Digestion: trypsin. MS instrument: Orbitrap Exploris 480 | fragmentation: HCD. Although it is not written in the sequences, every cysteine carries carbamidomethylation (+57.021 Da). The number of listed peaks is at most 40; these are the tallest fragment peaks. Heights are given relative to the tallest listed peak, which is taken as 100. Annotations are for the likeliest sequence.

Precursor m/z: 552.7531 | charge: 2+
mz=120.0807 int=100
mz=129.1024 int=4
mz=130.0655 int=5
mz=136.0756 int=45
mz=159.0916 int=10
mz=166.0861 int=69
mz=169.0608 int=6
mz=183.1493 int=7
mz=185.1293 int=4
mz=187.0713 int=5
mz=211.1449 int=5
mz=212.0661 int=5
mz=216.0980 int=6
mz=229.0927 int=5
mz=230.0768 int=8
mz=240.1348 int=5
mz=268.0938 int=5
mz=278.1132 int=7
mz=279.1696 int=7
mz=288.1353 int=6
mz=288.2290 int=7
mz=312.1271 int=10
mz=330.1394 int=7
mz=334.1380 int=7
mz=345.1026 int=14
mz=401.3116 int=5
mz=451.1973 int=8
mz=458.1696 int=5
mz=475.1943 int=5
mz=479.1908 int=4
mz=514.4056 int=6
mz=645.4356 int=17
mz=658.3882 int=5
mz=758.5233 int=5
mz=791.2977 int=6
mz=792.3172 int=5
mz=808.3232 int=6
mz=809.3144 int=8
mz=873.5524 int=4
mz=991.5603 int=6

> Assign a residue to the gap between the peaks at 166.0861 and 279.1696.
The difference is 113.0835, which corresponds to leucine or isoleucine (L/I), residue mass 113.0841.

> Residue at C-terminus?
Phenylalanine, symbol F.

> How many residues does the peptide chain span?
Residue count: 9.

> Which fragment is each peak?
y1 +F	166.09
y2 +I	279.17
b2 +EG	187.07
b3 +F	334.14
b2-H2O	169.06
b4-H2O	479.19
b7-H2O	808.32
b7-NH3	809.31
internal-NT	216.10
internal-NN	229.09
internal-YN	278.11
internal-NNT	330.14
immonium F	120.08
immonium Y	136.08

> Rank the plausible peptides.
EGFYNNTIF
Reliability: 95%

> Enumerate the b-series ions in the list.
b2 and b3.

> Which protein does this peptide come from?
Peptidyl-prolyl cis-trans isomerase B (ppiB, P23869, Escherichia coli), residues 33 to 41.